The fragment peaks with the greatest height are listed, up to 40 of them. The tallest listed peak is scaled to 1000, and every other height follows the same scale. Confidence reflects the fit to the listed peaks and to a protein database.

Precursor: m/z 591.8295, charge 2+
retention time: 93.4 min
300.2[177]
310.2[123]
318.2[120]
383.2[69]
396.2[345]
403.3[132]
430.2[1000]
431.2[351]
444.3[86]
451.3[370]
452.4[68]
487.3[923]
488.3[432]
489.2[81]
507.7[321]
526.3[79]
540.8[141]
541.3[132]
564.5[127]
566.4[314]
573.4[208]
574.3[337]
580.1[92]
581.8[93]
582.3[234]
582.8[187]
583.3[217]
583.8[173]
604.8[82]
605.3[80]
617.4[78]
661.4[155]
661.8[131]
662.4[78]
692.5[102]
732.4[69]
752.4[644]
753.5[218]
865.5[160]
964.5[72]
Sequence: MSVIWDK[iTRAQ8plex] - firm, 99%
PTMs: an iTRAQ 8-plex tag on K7
Molecular formula: C47[13C]7H87N12[15N]O14S
Calculated mass: 1181.6421 Da
Error: +2.0 ppm
Intensity explained: 29%
Bonds covered: 6 of 6
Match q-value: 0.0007
Residues the ladder does not order: none
Assigned peaks: 300.2 [b3-18], 318.2 [b3], 451.3 [y1], 452.4 [y1 M+1], 526.3 [y6^2], 566.4 [y2], 582.8 [precursor-18^2], 617.4 [b5], 732.4 [b6], 752.4 [y3], 753.5 [y3 M+1], 865.5 [y4], 964.5 [y5]

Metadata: Derived from Mus musculus. Experimental condition: material: brain; treatment: in vivo formaldehyde crosslinking (transcardiac perfusion); extract: anti-PrP immunoprecipitation eluate (HuM-D18 Fab), tryptic peptides. Digested with trypsin. Fragmentation was carried out by CID, with Orbitrap Fusion as the instrument. Expect fragment mass errors of up to 0.5 m/z.